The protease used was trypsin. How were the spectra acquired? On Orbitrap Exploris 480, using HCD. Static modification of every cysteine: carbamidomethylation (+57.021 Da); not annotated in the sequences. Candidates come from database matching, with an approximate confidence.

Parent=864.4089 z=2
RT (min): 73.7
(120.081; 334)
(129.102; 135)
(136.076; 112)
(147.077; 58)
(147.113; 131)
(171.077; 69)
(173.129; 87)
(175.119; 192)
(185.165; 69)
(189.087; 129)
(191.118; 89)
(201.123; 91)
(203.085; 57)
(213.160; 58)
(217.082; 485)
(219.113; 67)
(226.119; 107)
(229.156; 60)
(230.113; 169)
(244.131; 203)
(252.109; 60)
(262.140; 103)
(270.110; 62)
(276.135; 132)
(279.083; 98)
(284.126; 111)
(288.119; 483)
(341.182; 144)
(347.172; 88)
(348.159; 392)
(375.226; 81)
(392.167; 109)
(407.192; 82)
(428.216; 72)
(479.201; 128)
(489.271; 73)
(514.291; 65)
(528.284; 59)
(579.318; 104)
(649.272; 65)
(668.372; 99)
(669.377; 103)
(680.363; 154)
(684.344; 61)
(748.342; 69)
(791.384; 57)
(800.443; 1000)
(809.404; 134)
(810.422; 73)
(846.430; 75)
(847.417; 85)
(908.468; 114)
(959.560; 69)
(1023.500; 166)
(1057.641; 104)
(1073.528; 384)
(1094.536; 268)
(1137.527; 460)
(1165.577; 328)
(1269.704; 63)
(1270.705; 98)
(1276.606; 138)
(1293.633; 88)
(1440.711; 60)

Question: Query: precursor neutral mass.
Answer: Mass (neutral) 1726.803 Da, computed as (m/z − 1.00728) × 2.

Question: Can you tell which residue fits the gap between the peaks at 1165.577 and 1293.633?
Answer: Spacing 128.056 -> glutamine (Q), residue mass 128.059.

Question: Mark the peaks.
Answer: 120.081 immonium F; 129.102 y1-18; 147.113 y1; 189.087 a2; 217.082 b2; 244.131 y2-18; 262.140 y2; 270.110 b3-18; 288.119 b3; 347.172 int AFQ; 375.226 y3; 579.318 y5; 680.363 y6; 809.404 y7; 908.468 y8; 1023.500 y9; 1094.536 y10; 1165.577 y11; 1276.606 y12-17; 1293.633 y12; 1440.711 y13

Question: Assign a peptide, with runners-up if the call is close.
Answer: SEAFQAADVETGFIDK
Est. probability: 0.99

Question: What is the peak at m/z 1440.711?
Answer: You are looking at y13 at m/z 1440.711, which corresponds to the last 13 residues (FQAADVETGFIDK), charge 1+.

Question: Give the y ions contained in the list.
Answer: y1, y2, y3, y5, y6, y7, y8, y9, y10, y11, y12 and y13.

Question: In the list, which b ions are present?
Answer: b2 and b3.

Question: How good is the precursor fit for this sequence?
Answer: Theoretical m/z = 864.4098, thus error = -1.0 ppm.